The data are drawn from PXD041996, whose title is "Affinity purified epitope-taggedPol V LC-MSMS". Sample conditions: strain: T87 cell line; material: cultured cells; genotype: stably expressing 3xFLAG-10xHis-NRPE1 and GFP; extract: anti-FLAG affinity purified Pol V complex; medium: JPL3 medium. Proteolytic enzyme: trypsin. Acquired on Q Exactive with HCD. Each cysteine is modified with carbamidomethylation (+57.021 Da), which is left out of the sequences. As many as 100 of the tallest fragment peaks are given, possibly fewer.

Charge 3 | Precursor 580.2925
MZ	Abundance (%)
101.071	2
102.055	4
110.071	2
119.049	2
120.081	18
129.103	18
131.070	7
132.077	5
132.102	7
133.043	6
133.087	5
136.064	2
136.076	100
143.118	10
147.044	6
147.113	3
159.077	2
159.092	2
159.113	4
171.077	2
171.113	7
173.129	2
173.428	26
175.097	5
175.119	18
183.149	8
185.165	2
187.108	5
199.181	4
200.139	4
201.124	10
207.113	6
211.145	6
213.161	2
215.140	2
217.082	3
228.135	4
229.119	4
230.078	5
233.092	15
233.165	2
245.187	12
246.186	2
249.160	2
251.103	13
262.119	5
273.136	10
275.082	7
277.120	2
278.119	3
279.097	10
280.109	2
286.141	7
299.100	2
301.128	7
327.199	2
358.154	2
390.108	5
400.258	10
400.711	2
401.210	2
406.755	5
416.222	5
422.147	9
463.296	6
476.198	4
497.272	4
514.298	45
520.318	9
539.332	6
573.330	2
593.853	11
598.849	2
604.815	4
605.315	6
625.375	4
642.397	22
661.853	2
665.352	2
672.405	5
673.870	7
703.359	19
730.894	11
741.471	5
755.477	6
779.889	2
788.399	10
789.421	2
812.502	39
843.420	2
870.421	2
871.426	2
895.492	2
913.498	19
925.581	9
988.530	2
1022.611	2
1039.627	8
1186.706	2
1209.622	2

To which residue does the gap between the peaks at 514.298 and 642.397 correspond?
A residue mass of 128.095, that of lysine (K), matches the observed gap of 128.099.

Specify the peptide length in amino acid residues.
It has 14 residues.

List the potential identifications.
YDNCFNLGIKPIER [0.99]

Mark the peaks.
175.119: y1, 514.298: y4, 642.397: y5, 755.477: y6, 812.502: y7, 406.755: y7²⁺, 925.581: y8, 463.296: y8²⁺, 1039.627: y9, 520.318: y9²⁺, 1186.706: y10, 593.853: y10²⁺, 673.870: y11²⁺, 730.894: y12²⁺, 788.399: y13²⁺, 279.097: b2, 497.272: y4-NH3, 625.375: y5-NH3, 1022.611: y9-NH3, 665.352: y11-NH3²⁺, 779.889: y13-NH3²⁺, 251.103: a2, 143.118: int(LG-CO), 171.113: int(LG), 183.149: int(PI-CO), 200.139: int(NL-CO), 211.145: int(PI), 228.135: int(NL), 230.078: int(DN), 262.119: int(FN), 275.082: int(NC), 390.108: int(DNC), 422.147: int(NCF), 102.055: immonium E, 120.081: immonium F, 133.043: immonium C(cam), 136.076: immonium Y

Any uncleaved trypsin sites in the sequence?
None.